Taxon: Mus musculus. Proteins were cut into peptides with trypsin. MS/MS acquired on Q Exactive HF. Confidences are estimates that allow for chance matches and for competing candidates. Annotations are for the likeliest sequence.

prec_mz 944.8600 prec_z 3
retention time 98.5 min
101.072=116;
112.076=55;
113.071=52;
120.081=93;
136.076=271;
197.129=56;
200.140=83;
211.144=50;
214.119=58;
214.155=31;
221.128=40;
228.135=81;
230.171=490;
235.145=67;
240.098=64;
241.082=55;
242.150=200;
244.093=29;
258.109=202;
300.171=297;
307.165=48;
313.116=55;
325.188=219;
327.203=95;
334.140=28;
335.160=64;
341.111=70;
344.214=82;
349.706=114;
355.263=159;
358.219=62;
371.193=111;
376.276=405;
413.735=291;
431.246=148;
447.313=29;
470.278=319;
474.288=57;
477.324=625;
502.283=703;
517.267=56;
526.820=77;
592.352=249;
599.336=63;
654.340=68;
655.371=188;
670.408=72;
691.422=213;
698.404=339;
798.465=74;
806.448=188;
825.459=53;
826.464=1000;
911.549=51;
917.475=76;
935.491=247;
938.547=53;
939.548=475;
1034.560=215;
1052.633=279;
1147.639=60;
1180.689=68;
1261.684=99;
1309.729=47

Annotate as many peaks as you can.
376.276 y1, 477.324 y2, 592.352 y3, 691.422 y4, 806.448 y5, 935.491 y6, 1034.560 y7, 1147.639 y8, 1261.684 y9, 344.214 b1, 431.246 b2, 502.283 b3, 599.336 b4, 698.404 b5, 826.464 b6, 939.548 b7, 1052.633 b8, 1180.689 b9, 1309.729 b10, 917.475 y6-H2O, 474.288 a3, 670.408 a5, 798.465 a6, 911.549 a7, 197.129 int PV, 200.140 int VQ-CO, 214.119 int VN, 214.155 int QI-CO, 228.135 int VQ, 240.098 int QE-H2O, 242.150 int QI, 258.109 int QE, 325.188 int PVQ, 327.203 int VNL, 371.193 int LQE, 101.072 immonium Q, 136.076 immonium Y, 230.171 tag ion

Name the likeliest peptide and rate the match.
1) [+229.1629]-NSAPVQILQEYVNLVEDVDTK[+229.1629] (fairly high, 90%)

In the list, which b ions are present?
b1, b2, b3, b4, b5, b6, b7, b8, b9 and b10.

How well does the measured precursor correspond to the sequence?
Calculated m/z: 944.8514; error: +9.1 ppm.